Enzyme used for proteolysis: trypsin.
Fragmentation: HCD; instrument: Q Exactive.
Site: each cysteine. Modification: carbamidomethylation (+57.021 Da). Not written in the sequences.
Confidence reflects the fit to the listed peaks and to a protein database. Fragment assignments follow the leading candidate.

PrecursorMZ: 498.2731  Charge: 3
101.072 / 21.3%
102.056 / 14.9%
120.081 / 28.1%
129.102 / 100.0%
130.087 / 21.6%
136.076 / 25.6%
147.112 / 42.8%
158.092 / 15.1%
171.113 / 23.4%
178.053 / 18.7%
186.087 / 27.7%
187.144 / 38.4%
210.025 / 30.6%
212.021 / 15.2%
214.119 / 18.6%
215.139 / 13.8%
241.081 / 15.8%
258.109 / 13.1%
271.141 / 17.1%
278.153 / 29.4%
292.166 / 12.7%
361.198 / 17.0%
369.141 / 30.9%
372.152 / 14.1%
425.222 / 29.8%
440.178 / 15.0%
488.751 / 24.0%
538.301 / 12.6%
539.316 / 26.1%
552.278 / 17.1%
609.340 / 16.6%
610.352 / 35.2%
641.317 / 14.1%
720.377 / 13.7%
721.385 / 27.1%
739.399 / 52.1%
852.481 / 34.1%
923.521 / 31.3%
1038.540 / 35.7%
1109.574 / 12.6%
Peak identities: Imm-E at 102.056; y1-18 at 129.102; y1-17 at 130.087; Imm-Y at 136.076; y1 at 147.112; int NA-28 at 158.092; b2 at 171.113; int NA at 186.087; int VN at 214.119; int ADA at 258.109; int GVN at 271.141; int YK at 292.166; y6-18(2+) at 361.198; int NADA at 372.152; y4 at 539.316; b6-18 at 552.278; y5 at 610.352; b7 at 641.317; y6-18 at 721.385; y6 at 739.399; y7 at 852.481; y8 at 923.521; y9 at 1038.540; y10 at 1109.574
Suggested sequence: LGVNADAIEATYKK (high)
Chemical formula: C66H109N17O22
Calculated mass: 1491.7933 Da
Precursor mass error: +2.8 ppm
Intensity explained: 65%
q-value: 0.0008
Measured neutral mass: 1491.797 Da